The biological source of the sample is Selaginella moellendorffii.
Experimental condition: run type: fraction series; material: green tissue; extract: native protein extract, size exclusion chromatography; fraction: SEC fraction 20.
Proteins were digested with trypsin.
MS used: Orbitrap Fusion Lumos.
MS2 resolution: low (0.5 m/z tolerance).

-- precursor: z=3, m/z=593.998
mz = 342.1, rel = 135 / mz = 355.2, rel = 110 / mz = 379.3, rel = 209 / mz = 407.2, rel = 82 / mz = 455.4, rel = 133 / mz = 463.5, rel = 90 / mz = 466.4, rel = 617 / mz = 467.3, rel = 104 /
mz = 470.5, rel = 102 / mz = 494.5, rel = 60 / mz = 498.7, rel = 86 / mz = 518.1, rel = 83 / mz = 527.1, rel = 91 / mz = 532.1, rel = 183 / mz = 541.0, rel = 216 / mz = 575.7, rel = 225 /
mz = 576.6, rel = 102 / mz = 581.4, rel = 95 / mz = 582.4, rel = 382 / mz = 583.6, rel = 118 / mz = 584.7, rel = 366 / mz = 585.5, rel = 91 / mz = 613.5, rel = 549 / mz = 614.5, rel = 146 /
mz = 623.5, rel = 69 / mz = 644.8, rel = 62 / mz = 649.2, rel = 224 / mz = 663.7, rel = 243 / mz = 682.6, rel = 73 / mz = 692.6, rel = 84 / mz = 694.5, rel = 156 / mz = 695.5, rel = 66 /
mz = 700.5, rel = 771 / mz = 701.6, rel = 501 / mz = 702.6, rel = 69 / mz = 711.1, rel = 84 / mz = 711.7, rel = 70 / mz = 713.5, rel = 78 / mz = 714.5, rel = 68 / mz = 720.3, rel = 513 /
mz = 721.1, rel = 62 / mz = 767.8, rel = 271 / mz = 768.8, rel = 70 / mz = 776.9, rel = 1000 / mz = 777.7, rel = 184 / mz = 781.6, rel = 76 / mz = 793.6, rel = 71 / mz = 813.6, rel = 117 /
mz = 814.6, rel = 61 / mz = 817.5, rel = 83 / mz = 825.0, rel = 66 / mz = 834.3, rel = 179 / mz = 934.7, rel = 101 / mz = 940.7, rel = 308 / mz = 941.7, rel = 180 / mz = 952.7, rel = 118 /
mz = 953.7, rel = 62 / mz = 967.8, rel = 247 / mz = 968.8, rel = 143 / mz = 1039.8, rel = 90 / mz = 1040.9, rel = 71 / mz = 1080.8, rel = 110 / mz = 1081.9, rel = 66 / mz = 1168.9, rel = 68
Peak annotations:
379.3: y3
407.2: y7²⁺
455.4: b4
466.4: y4
467.3: y4 13C
518.1: y13³⁺
532.1: b9-H2O²⁺
541.0: b9²⁺
575.7: b10-H2O²⁺
584.7: b10²⁺
613.5: y5
614.5: y5 13C
649.2: b11-H2O²⁺
663.7: y11²⁺
682.6: y6-H2O
692.6: b12-H2O²⁺
700.5: y6
711.1: y12-H2O²⁺
720.3: y12²⁺
776.9: y13²⁺
813.6: y7
814.6: y7 13C
834.3: y14²⁺
967.8: b8
968.8: b8 13C
1080.8: b9
1081.9: b9 13C
Peptide candidates:
1. LDILKPWTLSFSFGR, probability 99%
Modified residues: none
Theoretical neutral mass: 1778.9719 Da
Share of listed intensity explained: 60%
Order not fixed by the main ion series: K5-T8, F13-R15